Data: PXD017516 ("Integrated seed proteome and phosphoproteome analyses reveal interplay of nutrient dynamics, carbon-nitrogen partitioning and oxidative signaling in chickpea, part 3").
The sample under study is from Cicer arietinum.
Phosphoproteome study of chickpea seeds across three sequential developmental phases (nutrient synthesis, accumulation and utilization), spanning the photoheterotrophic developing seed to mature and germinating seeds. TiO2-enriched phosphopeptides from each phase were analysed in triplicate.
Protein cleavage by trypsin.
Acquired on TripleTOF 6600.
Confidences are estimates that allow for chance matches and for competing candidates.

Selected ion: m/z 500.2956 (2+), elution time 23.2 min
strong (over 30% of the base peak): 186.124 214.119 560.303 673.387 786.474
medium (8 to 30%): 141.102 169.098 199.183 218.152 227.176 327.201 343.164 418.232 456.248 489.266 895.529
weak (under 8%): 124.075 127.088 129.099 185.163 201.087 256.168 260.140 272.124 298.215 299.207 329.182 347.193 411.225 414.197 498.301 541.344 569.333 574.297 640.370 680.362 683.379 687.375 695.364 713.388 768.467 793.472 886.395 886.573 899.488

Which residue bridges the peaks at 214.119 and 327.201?
A residue mass of 113.084, that of leucine or isoleucine (L/I), matches the observed gap of 113.082.

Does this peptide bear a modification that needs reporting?
No, nothing to report.

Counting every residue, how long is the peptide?
10 residues.

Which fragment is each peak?
| m/z | ion |
|---|---|
| 218.152 | y_2 +AK |
| 347.193 | y_3 +E |
| 418.232 | y_4 +A |
| 489.266 | y_5 +A |
| 560.303 | y_6 +A |
| 673.387 | y_7 +I |
| 786.474 | y_8 +I |
| 214.119 | b_2 +NV |
| 327.201 | b_3 +I |
| 329.182 | y_3-H2O |
| 768.467 | y_8-H2O |
| 186.124 | a_2 |
| 299.207 | a_3 |
| 201.087 | int. AE |
| 227.176 | int. II |
| 272.124 | int. AAE |
| 298.215 | int. IIA |

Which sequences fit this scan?
#1 NVIIAAAEAK [near certain, 99%]